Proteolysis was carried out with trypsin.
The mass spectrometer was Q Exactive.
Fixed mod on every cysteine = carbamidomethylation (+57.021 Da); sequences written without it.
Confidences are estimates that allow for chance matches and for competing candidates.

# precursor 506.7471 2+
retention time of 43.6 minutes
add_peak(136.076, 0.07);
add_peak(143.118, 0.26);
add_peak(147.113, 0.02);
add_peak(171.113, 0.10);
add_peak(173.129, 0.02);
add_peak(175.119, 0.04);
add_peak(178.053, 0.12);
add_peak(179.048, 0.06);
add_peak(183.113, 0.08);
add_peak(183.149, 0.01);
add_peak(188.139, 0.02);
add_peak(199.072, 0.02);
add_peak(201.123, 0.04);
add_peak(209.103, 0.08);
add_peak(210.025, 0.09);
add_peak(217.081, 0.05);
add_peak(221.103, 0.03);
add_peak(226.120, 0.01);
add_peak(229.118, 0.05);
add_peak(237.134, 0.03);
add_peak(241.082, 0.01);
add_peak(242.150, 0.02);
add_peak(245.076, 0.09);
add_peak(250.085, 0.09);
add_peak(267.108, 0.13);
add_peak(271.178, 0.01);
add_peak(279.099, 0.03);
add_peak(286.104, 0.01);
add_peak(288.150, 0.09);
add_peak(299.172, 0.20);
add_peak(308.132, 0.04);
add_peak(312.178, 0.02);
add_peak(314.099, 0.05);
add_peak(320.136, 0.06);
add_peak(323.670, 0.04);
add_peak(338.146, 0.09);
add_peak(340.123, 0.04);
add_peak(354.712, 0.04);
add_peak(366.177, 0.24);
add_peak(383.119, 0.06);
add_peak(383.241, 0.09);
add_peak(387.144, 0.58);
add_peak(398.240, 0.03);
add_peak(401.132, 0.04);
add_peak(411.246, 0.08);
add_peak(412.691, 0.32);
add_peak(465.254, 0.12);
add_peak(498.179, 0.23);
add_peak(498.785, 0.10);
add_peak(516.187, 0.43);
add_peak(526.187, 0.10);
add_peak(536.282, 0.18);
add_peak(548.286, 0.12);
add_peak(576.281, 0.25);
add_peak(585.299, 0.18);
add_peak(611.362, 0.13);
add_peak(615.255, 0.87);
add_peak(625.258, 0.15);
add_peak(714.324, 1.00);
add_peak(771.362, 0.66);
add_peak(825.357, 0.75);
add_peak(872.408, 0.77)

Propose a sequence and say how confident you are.
GLQVVEHAC
Est. probability: 99%
Not ruled out: none

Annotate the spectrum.
714.324 [y6], 615.255 [y5], 825.357 [y7-NH3], 387.144 [y3], 516.187 [y4], 412.691 [y7-H2O++], 143.118 [a2], 366.177 [internal-VEH], 498.179 [y4-H2O], 299.172 [b3], 267.108 [internal-EH], 171.113 [b2], 250.085 [y2], 338.146 [internal-EHA], 209.103 [internal-HA], 179.048 [y1], 320.136 [internal-EHA-H2O], 229.118 [internal-VE], 308.132 [y5++], 201.123 [internal-VE-CO], 398.240 [b4], 242.150 [internal-LQ], 271.178 [a3]